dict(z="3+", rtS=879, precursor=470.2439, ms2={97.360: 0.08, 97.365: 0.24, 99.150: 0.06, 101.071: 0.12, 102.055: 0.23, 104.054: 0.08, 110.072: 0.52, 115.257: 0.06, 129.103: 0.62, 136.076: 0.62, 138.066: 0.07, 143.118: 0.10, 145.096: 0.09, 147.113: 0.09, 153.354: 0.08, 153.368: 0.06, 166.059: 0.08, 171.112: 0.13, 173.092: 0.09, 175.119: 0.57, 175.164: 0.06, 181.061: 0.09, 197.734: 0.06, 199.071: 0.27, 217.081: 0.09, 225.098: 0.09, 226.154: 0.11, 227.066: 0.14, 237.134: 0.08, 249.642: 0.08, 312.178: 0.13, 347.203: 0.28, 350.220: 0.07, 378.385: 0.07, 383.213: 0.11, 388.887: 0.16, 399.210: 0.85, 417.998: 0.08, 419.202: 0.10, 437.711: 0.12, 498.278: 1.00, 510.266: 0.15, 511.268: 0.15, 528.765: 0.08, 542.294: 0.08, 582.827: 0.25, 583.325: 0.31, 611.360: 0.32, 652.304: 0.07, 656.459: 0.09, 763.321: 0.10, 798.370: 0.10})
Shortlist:
1) EDPKEAQIVSHR (confidence 0.99)
Mods: none | Chemical formula: C59H97N19O21 | Calculated monoisotopic mass: 1407.7106 Da | Error: -0.5 ppm | Intensity explained: 52% | Cleavages seen: 6 of 11 | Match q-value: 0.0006 | Protein: Proline--tRNA ligase (proS, A1B1L0) | Position in protein: 13-24 | Species: Paracoccus denitrificans
Peaks accounted for: imm. Q 101.07; a1 102.06; imm. H 110.07; y1 175.12; a2 217.08; internal SH 225.10; internal PK 226.15; b2-H2O 227.07; y4²⁺ 249.64; y2 312.18; y10³⁺ 388.89; y3 399.21; y4 498.28; y10²⁺ 582.83; y10²⁺ M+1 583.33; y5 611.36; b7 798.37

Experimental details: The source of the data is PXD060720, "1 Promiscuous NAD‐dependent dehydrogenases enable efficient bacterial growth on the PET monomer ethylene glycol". Taxon: Paracoccus denitrificans SD1. The study asks which enzymes let Paracoccus denitrificans grow on the PET monomer ethylene glycol. Label-free whole-cell proteomics compared cells grown on ethylene glycol with cells grown on glyoxylate, and also profiled laboratory-evolved strains grown on ethylene glycol. Conditions of this sample: material: cells. Digestion: trypsin. Mass spectrometer Orbitrap Exploris 480, fragmentation HCD.